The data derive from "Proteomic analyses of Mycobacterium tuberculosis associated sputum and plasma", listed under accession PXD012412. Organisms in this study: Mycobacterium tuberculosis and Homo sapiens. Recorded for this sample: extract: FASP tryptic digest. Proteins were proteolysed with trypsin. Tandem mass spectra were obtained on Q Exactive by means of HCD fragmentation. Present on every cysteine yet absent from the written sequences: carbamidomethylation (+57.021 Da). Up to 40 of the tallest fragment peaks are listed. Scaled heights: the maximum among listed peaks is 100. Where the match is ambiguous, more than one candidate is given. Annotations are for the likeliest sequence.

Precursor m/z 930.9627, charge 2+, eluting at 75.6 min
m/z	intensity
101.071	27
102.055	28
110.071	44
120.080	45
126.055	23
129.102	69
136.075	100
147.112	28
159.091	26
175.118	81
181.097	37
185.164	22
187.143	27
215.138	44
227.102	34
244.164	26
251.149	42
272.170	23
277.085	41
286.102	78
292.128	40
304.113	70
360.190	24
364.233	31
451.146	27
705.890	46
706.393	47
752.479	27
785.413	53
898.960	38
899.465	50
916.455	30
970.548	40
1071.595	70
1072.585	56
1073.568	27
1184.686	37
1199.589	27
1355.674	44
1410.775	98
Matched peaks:
mz,ion
175.118,y1
752.479,y6
970.548,y8
1071.595,y9
1184.686,y10
1410.775,y12
705.890,y12^2+
304.113,b3
451.146,b4
286.102,b3-18
898.960,precursor-64^2+
102.055,immonium E
110.071,immonium H
706.393,y12^2+ 13C
899.465,precursor-64^2+ 13C
Possible peptides:
* SSEM[+15.9949]PELTSMHTLLLR - 0.90
Monoisotopic mass: 1859.9121 Da; Cleavages seen: 7 of 15; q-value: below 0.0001; Organism: Homo sapiens